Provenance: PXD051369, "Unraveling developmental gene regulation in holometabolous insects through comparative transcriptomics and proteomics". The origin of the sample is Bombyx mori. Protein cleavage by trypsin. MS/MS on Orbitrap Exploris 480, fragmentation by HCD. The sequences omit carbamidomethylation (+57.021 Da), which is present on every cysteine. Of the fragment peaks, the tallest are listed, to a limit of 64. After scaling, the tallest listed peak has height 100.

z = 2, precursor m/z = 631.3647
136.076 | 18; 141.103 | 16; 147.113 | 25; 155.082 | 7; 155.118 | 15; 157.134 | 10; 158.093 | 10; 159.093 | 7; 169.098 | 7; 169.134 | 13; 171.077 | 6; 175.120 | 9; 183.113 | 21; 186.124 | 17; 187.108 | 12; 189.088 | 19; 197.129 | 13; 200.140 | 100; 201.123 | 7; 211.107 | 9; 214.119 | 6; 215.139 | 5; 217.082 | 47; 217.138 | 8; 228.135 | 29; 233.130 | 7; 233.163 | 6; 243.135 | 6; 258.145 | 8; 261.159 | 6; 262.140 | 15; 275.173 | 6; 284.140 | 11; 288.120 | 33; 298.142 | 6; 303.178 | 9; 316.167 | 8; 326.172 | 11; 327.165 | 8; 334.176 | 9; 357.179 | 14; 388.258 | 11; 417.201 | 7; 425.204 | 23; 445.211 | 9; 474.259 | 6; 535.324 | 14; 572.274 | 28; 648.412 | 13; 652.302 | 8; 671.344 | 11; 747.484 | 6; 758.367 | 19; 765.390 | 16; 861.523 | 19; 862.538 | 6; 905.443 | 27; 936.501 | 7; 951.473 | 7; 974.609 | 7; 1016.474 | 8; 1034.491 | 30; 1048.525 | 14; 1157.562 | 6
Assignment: SEAINVLFLQK - almost certain
Explained intensity: 23% | Bonds covered: 9 of 10 | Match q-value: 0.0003 | Observed mass: 1260.715 Da | Order not shown by the fragments: S1-E2
Peak identities:
b2: 217.082
b3: 288.120
y1: 147.113
a2: 189.088
y7: 861.523
y4: 535.324
y5: 648.412
y3: 388.258
y2-NH3: 258.145
y8: 974.609
y6: 747.484
y2: 275.173
Likely also present: NLEFSVFYDK (2+), giving b2 228.135, y2 262.140, b3 357.179, y3 425.204, y4 572.274, y5 671.344, y7 905.443, y8 1034.491